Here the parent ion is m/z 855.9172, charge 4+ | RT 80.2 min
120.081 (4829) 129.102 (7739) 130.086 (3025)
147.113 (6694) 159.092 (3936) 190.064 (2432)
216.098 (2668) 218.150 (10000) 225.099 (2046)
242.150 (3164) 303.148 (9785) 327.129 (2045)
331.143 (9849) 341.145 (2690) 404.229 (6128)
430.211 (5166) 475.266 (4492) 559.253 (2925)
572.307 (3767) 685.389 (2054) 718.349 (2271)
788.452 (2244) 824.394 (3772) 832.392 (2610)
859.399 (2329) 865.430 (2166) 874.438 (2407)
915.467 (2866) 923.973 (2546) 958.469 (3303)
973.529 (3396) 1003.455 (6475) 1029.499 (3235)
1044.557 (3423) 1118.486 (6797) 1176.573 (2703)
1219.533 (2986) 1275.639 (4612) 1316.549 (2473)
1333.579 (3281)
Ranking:
* [+57.0215]-C[+57.0215]LVEKGDVAFVKDQTVIQNTDGNNNEAWAK (0.75)
Matched peaks: y1 147.113, y2 218.150, y3 404.229, y4 475.266, y6 718.349, y7 832.392, y9 1003.455, y10 1118.486, y11 1219.533, y12 1333.579, b2 331.143, b3 430.211, b4 559.253, b7 859.399, b8 958.469, b9 1029.499, b10 1176.573, b11 1275.639, b15++ 874.438, b16++ 923.973, y1-H2O 129.102, y1-NH3 130.086, y12-NH3 1316.549, b15-H2O++ 865.430, b16-NH3++ 915.467, a1 190.064, a2 303.148, int(NT) 216.098, int(IQ) 242.150, immonium F 120.081, immonium W 159.092

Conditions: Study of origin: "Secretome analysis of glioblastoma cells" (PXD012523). Sample organism: Homo sapiens. The sample: strain: LN308 glioblastoma cell line; material: conditioned medium (secretome); medium: serum-free DMEM; extract: ethanol-precipitated proteins, tryptic digest. The sample was digested using trypsin. The fragmentation method was HCD, and the measurements were made on Q Exactive.